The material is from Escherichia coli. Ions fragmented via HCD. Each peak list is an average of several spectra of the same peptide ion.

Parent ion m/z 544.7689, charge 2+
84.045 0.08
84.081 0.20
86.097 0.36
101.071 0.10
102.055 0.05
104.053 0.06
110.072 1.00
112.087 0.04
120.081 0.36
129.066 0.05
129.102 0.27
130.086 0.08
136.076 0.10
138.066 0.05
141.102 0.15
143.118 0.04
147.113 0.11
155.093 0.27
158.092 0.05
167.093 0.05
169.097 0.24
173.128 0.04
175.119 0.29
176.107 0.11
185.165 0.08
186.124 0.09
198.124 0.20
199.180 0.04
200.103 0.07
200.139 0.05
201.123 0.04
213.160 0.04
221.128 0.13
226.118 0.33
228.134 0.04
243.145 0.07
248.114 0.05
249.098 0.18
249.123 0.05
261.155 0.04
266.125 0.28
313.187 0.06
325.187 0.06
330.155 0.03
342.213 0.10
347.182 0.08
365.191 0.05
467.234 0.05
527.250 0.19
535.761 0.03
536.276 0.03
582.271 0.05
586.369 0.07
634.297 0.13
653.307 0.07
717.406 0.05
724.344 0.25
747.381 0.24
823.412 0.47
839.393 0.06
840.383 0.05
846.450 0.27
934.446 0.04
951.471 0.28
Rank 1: HQVAAFMER, firm
Modified residues: none | Monoisotopic mass: 1087.5233 Da | Matched intensity: 46% | Cleavages seen: 6 of 8
Ion assignments:
- 84.045: Imm-E-H2O
- 101.071: Imm-Q
- 102.055: Imm-E
- 104.053: Imm-M
- 110.072: Imm-H
- 112.087: Imm-R-NH3
- 120.081: Imm-F
- 158.092: y1-NH3
- 175.119: y1
- 200.139: QV-CO internal
- 228.134: QV internal
- 248.114: b2-H2O
- 249.098: b2-NH3
- 266.125: b2
- 347.182: b3-H2O
- 365.191: b3
- 467.234: y8-H2O++
- 535.761: precursor-H2O++
- 582.271: y4
- 653.307: y5
- 724.344: y6
- 823.412: y7
- 934.446: y8-NH3
- 951.471: y8